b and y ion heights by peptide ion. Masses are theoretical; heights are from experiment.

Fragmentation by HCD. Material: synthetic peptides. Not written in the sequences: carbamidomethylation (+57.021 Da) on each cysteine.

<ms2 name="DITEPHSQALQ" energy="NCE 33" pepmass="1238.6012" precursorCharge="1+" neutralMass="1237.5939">
<peak_mz>147.0764 229.1183 260.1605 330.1660 331.1976 459.2562 546.2882 556.2613 683.3471 693.3203 780.3999 908.4108 909.4424 979.4479 1010.4902 1092.5320 1123.5742</peak_mz>
<y>5 7 7 8 3 2 6 4 16 38 100 30 3 43 4 24 3</y>
<label>"y1" "b2" "y2" "b3" "y3" "y4" "y5" "b5" "y6" "b6" "y7" "b8" "y8" "b9" "y9" "b10" "y10"</label>
</ms2>

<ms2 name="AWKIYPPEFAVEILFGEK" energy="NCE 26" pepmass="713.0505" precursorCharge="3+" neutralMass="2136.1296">
<peak_mz>147.1128 258.1237 276.1554 333.1768 380.2130 386.2187 428.7394 467.7658 480.2453 493.2607 499.3027 503.2844 566.7949 576.8186 593.3293 602.3135 651.8477 662.3661 689.8663 706.4134 716.3690 738.3926 759.4188 772.9110 829.4531 835.4560 934.5244 940.5139 985.5142 1005.5615 1132.5826 1152.6299 1203.6198 1281.6725 1378.7253</peak_mz>
<y>12 12 5 22 10 2 7 10 41 20 20 2 24 7 32 32 10 51 7 51 12 63 12 5 5 100 71 10 39 39 10 17 15 5 7</y>
<label>"y1" "b2" "y2" "y3" "b6(2+)" "b3" "b7(2+)" "y8(2+)" "y4" "b8(2+)" "b4" "y9(2+)" "b9(2+)" "y10(2+)" "y5" "b10(2+)" "b11(2+)" "b5" "y12(2+)" "y6" "b12(2+)" "y13(2+)" "b6" "b13(2+)" "b14(2+)" "y7" "y8" "y16(2+)" "b8" "y9" "b9" "y10" "b10" "y11" "y12"</label>
</ms2>

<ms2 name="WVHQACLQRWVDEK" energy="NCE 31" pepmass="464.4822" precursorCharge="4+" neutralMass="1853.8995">
<peak_mz>147.1128 212.1106 276.1554 286.1550 311.6584 391.1823 391.6738 411.8730 416.7192 423.2139 480.7485 490.2508 512.2451 523.9246 537.2905 551.2725 556.9473 570.2719 590.2957 617.3058 622.3096 652.8244 676.3301 683.3353 716.8537 785.3832 790.3830 832.4312 960.4897 1073.5739 1233.6045</peak_mz>
<y>45 8 100 2 6 17 3 1 5 19 20 6 9 62 37 19 37 21 10 36 15 30 7 6 72 6 3 3 5 2 1</y>
<label>"y1" "b3(2+)" "y2" "b2" "b5(2+)" "y3" "b6(2+)" "y9(3+)" "y6(2+)" "b3" "y7(2+)" "y4" "b8(2+)" "y12(3+)" "y8(2+)" "b4" "y13(3+)" "b13(3+)" "b9(2+)" "y9(2+)" "b5" "y10(2+)" "y5" "b10(2+)" "y11(2+)" "y12(2+)" "b12(2+)" "y6" "y7" "y8" "y9"</label>
</ms2>

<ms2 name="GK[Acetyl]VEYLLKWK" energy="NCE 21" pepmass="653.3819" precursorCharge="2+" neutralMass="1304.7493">
<peak_mz>147.1128 228.1343 327.2027 333.1921 456.2453 461.2871 539.8184 574.3712 619.3086 624.8712 687.4552 732.3926 845.4767 850.5186 973.5717 979.5612 1078.6295 1159.6510</peak_mz>
<y>17 99 51 48 16 31 27 18 10 14 19 21 33 29 13 88 100 23</y>
<label>"y1" "b2" "b3" "y2" "b4" "y3" "y8(2+)" "y4" "b5" "y9(2+)" "y5" "b6" "b7" "y6" "b8" "y7" "y8" "b9"</label>
</ms2>

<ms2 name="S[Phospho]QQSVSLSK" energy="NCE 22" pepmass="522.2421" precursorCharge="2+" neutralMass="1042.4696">
<peak_mz>147.1128 234.1448 296.0642 347.2289 374.7136 424.1228 434.2609 438.7429 511.1548 533.3293 610.2232 620.3614 748.4199 876.4785</peak_mz>
<y>10 25 18 9 13 15 52 8 4 20 2 100 79 2</y>
<label>"y1" "y2" "b2" "y3" "y7(2+)" "b3" "y4" "y8(2+)" "b4" "y5" "b5" "y6" "y7" "y8"</label>
</ms2>

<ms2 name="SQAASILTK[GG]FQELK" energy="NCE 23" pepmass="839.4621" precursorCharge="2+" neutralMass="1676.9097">
<peak_mz>147.1128 216.0979 260.1969 287.1350 358.1721 389.2395 445.2041 517.2980 558.2882 664.3665 671.3723 696.3983 731.9169 766.4094 906.5043 1007.5520 1014.5579 1120.6361 1233.7201 1289.6848 1320.7522 1391.7893 1418.7274 1462.8264 1531.8115</peak_mz>
<y>18 22 16 41 34 22 21 23 20 37 26 22 49 13 42 98 19 100 22 20 47 25 11 17 12</y>
<label>"y1" "b2" "y2" "b3" "b4" "y3" "b5" "y4" "b6" "y5" "b7" "y11(2+)" "y12(2+)" "b13(2+)" "y6" "y7" "b9" "y8" "y9" "b11" "y10" "y11" "b12" "y12" "b13"</label>
</ms2>

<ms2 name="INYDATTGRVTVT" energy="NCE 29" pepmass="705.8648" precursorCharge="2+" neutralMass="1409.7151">
<peak_mz>120.0655 219.1339 228.1343 320.1816 391.1976 496.7434 506.2245 546.2776 575.3511 577.2617 592.3013 596.8015 632.3726 678.3093 733.4203 834.4680 905.5051 992.4796 1020.5320 1091.5480 1183.5953 1192.5957 1297.6383</peak_mz>
<y>6 12 100 2 11 4 8 3 3 3 1 4 17 1 22 32 29 3 30 4 33 6 8</y>
<label>"y1" "y2" "b2" "y3" "b3" "b9(2+)" "b4" "b10(2+)" "y5" "b5" "y11(2+)" "b11(2+)" "y6" "b6" "y7" "y8" "y9" "b9" "y10" "b10" "y11" "b11" "y12"</label>
</ms2>

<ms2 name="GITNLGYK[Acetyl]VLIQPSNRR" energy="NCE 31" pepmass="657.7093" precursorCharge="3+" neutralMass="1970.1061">
<peak_mz>171.1128 175.1190 272.1605 386.2034 492.2909 499.2875 541.8251 626.8779 708.4095 736.9202 793.4623 850.4838 901.0076</peak_mz>
<y>6 1 3 1 5 1 6 11 14 100 30 25 52</y>
<label>"b2" "y1" "b3" "b4" "y8(2+)" "b5" "y9(2+)" "y10(2+)" "y11(2+)" "y12(2+)" "y13(2+)" "y14(2+)" "y15(2+)"</label>
</ms2>